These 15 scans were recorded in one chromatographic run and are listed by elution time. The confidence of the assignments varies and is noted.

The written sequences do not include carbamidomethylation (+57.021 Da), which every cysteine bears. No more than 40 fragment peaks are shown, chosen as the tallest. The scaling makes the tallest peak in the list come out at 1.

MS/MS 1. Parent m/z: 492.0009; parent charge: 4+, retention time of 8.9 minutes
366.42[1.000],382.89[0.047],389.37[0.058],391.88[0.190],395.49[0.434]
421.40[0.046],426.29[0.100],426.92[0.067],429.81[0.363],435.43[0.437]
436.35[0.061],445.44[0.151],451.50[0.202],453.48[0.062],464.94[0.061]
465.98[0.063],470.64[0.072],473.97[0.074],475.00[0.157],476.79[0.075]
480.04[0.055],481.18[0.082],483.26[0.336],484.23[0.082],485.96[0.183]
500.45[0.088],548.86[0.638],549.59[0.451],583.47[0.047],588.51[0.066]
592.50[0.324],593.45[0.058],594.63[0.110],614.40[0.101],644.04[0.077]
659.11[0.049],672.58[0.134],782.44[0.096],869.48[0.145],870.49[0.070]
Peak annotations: y10+++ 366.42 | y10++ 548.86 | b9++ 435.43 | y11+++ 395.49 | y11++ 592.50 | y13+++ 451.50 | b8++ 391.88 | b10-H2O++ 475.00 | b9 869.48 | y17+++ 594.63 | b6 614.40 | b9-H2O++ 426.29 | b8 782.44 | y9++ 500.45 | b9 isotope 870.49 | y8++ 464.94
Leading candidate: SPTKAEPASPAEAPQGDRR, 90%
Mass error: +1.7 ppm | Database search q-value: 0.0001 | Species: Rattus norvegicus | Stretches of unproven order: S1-P2, T3-E6, P7-A8, E12-R19

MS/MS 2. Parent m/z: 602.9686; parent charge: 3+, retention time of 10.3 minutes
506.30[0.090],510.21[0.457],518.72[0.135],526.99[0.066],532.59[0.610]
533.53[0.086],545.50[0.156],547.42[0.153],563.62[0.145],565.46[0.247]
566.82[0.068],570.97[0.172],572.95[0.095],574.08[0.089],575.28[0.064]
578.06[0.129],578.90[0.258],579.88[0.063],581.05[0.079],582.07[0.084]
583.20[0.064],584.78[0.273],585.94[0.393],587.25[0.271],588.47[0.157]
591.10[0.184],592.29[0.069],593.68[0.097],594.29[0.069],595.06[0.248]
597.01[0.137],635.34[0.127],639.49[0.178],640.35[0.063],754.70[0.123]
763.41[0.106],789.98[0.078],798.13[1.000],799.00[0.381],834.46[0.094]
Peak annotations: y13++ 798.13 | y13+++ 532.59 | y5 587.25 | y10++ 639.49 | y9++ 570.97 | y12++ 754.70
Leading candidate: LVSTEHQCQHPLTTR, 90%
Mass error: -0.2 ppm | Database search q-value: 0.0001 | Species: Rattus norvegicus | Stretches of unproven order: L1-V2, T4-E5, Q7-H10, P11-R15

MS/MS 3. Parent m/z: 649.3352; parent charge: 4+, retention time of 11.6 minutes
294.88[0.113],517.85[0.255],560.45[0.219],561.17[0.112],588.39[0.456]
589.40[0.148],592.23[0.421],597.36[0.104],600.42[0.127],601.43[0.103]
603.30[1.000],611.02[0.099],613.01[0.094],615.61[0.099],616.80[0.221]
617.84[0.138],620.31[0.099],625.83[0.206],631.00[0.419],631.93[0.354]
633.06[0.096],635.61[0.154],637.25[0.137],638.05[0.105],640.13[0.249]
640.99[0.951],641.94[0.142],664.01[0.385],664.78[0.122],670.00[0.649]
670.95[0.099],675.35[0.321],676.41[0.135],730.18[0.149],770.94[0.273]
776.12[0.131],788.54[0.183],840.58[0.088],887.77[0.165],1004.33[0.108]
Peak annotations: b15+++ 603.30 | b16+++ 640.99 | b17+++ 670.00 | y6 588.39 | y7 675.35 | b13+++ 517.85 | b14+++ 560.45 | y8 788.54 | y6 isotope 589.40 | b13++ 776.12 | y6++ 294.88 | b17++ 1004.33
Leading candidate: RSTRLEQHSQQAQQQLSPATSGR, 90%
Mass error: +1.8 ppm | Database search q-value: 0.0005 | Species: Rattus norvegicus | Stretches of unproven order: R1-Q13, P18-R23

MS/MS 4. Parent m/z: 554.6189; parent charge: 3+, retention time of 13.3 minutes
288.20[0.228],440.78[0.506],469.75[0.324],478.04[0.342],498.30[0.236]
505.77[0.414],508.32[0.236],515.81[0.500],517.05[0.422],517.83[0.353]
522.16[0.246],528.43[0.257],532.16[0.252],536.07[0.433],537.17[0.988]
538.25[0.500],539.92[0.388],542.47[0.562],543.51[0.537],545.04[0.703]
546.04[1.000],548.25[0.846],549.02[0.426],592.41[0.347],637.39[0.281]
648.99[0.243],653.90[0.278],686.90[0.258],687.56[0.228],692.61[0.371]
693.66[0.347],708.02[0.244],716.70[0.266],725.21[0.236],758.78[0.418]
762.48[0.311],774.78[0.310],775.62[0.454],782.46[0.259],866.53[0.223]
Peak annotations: y7++ 440.78 | b14++ 758.78 | y14++ 774.78 | y5 637.39 | y11++ 653.90 | b8 782.46 | a6 528.43 | y4 508.32 | y13+++ 498.30
Leading candidate: LGGKLSPEDKETMEK, 99%
Mass error: +0.4 ppm | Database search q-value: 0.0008 | Species: Rattus norvegicus | Stretches of unproven order: G3-K4, L5-E8, D9-K10, T12-E14

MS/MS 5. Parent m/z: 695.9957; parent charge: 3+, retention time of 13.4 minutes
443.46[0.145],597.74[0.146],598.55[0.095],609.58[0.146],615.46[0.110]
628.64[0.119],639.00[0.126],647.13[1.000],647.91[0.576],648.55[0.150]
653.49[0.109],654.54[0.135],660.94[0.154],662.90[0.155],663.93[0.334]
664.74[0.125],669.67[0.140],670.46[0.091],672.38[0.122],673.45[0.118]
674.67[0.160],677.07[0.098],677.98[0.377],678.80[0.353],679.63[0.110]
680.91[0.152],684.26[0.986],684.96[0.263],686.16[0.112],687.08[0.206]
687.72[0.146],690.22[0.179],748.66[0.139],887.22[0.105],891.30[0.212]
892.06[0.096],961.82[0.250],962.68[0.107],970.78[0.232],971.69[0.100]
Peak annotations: precursor-H2O+++ 690.22 | y13++ 748.66 | y11++ 615.46
Leading candidate: EAENFHEDDDVDVKPAKK, 90%
Mass error: +0.1 ppm | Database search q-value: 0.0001 | Stretches of unproven order: E1-F5, H6-E7, D8-K18

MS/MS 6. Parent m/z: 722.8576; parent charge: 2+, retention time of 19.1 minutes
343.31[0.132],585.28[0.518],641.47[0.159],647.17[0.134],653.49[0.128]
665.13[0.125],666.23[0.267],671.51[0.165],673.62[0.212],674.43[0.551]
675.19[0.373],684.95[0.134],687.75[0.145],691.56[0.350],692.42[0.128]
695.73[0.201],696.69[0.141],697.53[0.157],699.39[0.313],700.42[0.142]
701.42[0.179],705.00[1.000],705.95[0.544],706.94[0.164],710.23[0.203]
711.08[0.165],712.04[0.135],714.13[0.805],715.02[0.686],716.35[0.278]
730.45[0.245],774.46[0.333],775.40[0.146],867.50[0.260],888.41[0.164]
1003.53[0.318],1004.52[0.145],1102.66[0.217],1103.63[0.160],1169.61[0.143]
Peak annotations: precursor-H2O++ 714.13 | y7 774.46 | y9 1003.53 | y10 1102.66 | y13++ 673.62 | b7 671.51 | y8 888.41 | y10 isotope 1103.63 | y7 isotope 775.40 | y9 isotope 1004.52 | b4 343.31 | b7-H2O 653.49
Leading candidate: VSGVVDNPAQESSR, 90%
Mass error: +3.6 ppm | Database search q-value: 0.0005 | Species: Rattus norvegicus | Stretches of unproven order: S2-V4, P8-R14

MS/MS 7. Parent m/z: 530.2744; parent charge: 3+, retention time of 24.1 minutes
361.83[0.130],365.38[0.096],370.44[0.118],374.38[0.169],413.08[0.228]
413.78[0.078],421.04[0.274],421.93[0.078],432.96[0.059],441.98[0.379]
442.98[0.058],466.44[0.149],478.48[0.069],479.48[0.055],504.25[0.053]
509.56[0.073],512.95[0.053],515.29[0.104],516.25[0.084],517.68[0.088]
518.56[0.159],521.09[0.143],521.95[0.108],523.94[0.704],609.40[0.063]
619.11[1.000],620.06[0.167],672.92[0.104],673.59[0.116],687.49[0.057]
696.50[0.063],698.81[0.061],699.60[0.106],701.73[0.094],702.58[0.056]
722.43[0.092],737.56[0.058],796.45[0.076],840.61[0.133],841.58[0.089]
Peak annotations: b12++ 673.59
Leading candidate: AALEYVTEPELEPK, 35%; something unlisted, 65%

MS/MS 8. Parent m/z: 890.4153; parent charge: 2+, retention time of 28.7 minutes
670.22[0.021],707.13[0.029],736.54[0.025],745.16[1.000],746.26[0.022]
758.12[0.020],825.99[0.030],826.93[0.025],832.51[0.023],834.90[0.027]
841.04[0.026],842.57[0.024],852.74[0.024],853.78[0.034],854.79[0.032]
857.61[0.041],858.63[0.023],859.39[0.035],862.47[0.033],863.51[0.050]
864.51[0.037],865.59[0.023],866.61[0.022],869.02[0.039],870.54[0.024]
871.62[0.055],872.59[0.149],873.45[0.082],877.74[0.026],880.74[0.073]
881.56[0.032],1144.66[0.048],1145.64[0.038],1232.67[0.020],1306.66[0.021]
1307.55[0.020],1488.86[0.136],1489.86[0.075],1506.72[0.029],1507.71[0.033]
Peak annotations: y13++ 745.16 | y13 1488.86 | y13 isotope 1489.86 | y10 1144.66 | y10 isotope 1145.64 | y7 859.39 | y7-NH3 842.57 | b11 1307.55
Leading candidate: YQPCSPSTQEELVNK, 90%
Mass error: +0.9 ppm | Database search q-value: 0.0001 | Species: Rattus norvegicus | Stretches of unproven order: Y1-Q2, P3-S5, P6-T8, Q9-E11, L12-K15

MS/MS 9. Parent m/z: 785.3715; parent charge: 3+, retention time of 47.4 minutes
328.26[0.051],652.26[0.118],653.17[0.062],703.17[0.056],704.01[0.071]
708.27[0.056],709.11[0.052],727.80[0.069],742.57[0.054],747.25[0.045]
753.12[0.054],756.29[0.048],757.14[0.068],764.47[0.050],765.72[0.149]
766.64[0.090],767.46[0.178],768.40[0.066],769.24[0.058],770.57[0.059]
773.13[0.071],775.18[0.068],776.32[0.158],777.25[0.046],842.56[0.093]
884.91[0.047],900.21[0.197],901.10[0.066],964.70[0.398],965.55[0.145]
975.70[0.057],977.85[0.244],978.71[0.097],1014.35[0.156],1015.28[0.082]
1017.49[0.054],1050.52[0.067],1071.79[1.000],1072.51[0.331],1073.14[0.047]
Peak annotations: y19++ 1071.79 | y17++ 964.70 | y16++ 900.21 | y18++ 1014.35 | y15++ 842.56 | b3 328.26
Leading candidate: LVDVEDMNYQAAKGEGEVCVK, 90%
Mass error: -0.1 ppm | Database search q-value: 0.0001 | Species: Rattus norvegicus | Stretches of unproven order: L1-V2, M7-K21

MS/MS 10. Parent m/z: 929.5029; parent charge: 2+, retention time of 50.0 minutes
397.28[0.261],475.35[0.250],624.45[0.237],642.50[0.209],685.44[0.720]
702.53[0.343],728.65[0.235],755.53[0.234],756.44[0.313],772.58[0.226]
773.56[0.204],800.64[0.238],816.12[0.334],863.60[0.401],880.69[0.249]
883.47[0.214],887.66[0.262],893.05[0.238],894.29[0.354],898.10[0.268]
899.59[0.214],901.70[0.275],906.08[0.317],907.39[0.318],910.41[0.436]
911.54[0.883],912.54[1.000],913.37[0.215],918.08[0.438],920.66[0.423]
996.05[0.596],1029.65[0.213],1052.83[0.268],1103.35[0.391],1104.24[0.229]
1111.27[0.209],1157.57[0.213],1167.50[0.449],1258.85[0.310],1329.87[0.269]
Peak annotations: precursor-H2O++ 920.66 | y15++ 816.12 | y11 1258.85 | y8 901.70 | y12 1329.87 | y7-NH3 755.53 | y7 772.58 | y10 1157.57 | y9 1029.65
Leading candidate: NLSDVATKQEGLENVLK, 90%
Mass error: +3.7 ppm | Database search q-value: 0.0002 | Species: Rattus norvegicus | Stretches of unproven order: N1-L2, S3-V5, G11-K17

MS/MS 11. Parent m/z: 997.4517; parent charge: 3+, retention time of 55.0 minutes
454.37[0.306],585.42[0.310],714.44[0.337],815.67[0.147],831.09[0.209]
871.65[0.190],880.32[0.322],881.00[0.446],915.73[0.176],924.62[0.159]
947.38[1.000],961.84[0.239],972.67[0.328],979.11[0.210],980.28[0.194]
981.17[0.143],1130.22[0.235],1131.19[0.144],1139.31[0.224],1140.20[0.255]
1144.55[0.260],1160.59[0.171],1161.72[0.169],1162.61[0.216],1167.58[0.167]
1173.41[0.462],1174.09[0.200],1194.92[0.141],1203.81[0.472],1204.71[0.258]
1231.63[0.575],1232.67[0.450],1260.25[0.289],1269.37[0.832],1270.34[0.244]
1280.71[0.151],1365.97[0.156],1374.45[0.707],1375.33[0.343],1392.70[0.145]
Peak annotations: b23++ 1269.37 | b25++ 1374.45 | y11 1231.63 | b22++ 1203.81 | y11 isotope 1232.67 | y6 714.44 | y18++ 972.67 | b16++ 880.32 | y5 585.42 | y4 454.37 | b23-H2O++ 1260.25 | y10 1144.55 | b21-H2O++ 1130.22 | b21++ 1139.31 | b15++ 831.09 | b16-H2O++ 871.65 | b10 1160.59
Leading candidate: AREEEEDSTIEAGDQVSDDTVEMPLPK, 90%
Mass error: -0.5 ppm | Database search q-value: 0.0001 | Species: Rattus norvegicus | Stretches of unproven order: A1-T9, E11-Q15, D18-V21, P24-L25, P26-K27

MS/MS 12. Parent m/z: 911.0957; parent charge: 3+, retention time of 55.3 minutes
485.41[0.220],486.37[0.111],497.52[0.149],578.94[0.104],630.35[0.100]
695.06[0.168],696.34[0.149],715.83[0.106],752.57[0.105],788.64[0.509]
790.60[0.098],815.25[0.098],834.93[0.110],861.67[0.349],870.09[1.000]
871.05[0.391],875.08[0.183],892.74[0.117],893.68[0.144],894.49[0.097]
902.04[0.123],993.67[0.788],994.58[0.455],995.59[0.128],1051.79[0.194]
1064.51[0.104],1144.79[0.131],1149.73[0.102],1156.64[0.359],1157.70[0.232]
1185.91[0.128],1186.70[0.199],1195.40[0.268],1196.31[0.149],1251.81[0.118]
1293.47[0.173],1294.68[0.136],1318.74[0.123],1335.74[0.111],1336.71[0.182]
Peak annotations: b15++ 870.09 | y9 993.67 | b14++ 788.64 | y9 isotope 994.58 | y10 1156.64 | y21++ 1195.40 | y10 isotope 1157.70 | b11 1186.70 | y18++ 1051.79 | b23++ 1293.47 | y9++ 497.52 | y20++ 1144.79 | y22++ 1251.81 | y22+++ 834.93 | y10++ 578.94 | b6 630.35
Leading candidate: NDITGEPKDSENFQYPVESSLAYK, 90%
Mass error: -0.3 ppm | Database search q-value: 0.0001 | Species: Rattus norvegicus | Stretches of unproven order: N1-D2, G5-E6, P7-E11, N12-Q14, P16-Y23

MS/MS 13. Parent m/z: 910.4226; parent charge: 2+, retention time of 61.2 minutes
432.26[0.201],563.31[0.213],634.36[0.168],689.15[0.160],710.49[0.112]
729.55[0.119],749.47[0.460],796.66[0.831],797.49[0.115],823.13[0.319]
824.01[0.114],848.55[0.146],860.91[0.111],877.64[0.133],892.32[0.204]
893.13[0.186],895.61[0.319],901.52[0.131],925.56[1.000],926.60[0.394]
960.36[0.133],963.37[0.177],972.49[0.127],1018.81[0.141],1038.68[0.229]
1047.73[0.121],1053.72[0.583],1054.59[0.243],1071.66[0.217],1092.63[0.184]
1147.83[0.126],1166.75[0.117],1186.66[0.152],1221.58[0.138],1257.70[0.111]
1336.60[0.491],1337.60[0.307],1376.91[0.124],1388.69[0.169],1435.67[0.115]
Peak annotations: y11 1336.60 | y6 749.47 | y11 isotope 1337.60 | b10 1071.66 | y4 563.31 | y3 432.26 | y9 1092.63 | y8 963.37 | b13 1388.69 | y5 634.36 | b11 1186.66 | y7 848.55 | y10 1221.58 | precursor-H2O++ 901.52 | b9 972.49 | y12 1435.67 | b7-H2O 710.49 | b12 1257.70
Leading candidate: ASLLVDEEDVDAMEQR, 99%
Mass error: +0.0 ppm | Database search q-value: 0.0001 | Species: Rattus norvegicus | Stretches of unproven order: A1-L4, E14-R16

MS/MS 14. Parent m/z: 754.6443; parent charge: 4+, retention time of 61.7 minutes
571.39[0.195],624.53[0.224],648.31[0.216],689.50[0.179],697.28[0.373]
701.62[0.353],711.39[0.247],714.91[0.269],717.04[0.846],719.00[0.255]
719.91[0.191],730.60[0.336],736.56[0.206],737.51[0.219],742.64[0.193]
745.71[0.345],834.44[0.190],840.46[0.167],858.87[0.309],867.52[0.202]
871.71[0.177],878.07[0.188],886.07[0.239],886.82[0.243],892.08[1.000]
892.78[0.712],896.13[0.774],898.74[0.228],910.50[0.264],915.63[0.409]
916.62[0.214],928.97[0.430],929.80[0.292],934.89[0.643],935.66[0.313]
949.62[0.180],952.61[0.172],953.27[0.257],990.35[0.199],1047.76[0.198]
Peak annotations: y24+++ 892.08 | y19+++ 717.04 | b25+++ 915.63 | b13++ 745.71 | b8 867.52 | y5 571.39
Leading candidate: TLQPNSLLEEEHVREVATDGLLQGNPR, 90%
Mass error: +2.0 ppm | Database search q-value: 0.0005 | Species: Rattus norvegicus | Stretches of unproven order: T1-Q3, P4-L8, E9-V13, R14-L22, Q23-N25, P26-R27

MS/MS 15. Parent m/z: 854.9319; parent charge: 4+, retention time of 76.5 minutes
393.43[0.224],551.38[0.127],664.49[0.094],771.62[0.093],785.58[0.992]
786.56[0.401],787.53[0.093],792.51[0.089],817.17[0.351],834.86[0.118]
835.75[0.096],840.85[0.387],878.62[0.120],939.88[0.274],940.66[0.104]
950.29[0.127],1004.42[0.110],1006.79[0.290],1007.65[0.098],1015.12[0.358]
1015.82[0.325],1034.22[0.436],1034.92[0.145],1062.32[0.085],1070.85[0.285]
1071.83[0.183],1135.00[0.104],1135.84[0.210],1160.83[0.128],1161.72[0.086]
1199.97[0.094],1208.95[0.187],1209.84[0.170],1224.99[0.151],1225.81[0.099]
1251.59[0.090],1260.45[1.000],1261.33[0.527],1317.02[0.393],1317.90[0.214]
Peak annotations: b25++ 1260.45 | y7 785.58 | y30+++ 1034.22 | y7 isotope 786.56 | b26++ 1317.02 | b25+++ 840.85 | y29+++ 1015.12 | y7++ 393.43 | b22++ or y23-H2O++ 1160.83 | y20++ 1004.42
Leading candidate: FGLGPEPPRQPSFPGLFHGDADGAALPDDVALR, 90%
Mass error: +1.0 ppm | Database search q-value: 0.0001 | Species: Rattus norvegicus | Stretches of unproven order: F1-L3, P5-F13, P14-A25, P27-R33

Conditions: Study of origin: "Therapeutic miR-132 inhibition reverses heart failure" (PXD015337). Sample species: Rattus norvegicus. Experimental condition: material: neonatal rat cardiomyocytes, membrane protein fraction. Digestion of the proteins employed trypsin. These spectra were measured on Orbitrap Fusion Lumos. Fragment m/z values are accurate only to about 0.5.